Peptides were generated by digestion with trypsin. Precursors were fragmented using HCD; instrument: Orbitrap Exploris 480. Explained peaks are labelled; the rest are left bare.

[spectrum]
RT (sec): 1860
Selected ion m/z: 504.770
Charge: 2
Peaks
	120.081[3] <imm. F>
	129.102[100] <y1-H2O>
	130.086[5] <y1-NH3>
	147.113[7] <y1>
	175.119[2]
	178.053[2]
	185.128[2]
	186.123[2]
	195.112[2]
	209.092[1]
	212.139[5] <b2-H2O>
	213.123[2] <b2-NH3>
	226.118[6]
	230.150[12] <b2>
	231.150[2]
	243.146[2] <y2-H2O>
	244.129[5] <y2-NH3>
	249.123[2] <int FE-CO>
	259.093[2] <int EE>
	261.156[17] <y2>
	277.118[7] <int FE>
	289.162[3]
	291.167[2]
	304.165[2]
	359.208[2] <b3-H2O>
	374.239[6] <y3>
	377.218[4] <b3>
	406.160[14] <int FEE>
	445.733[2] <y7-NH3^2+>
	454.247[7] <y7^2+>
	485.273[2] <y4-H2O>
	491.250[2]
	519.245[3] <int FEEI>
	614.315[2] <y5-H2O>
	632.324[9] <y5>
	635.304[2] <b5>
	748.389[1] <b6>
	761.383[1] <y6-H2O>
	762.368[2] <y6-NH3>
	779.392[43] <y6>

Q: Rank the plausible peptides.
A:
1. TKFEEINK (prob. 0.99)

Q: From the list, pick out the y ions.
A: y1, y2, y3, y5, y6 and y7.

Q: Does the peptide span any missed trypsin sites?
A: The sequence shows 1: after K2.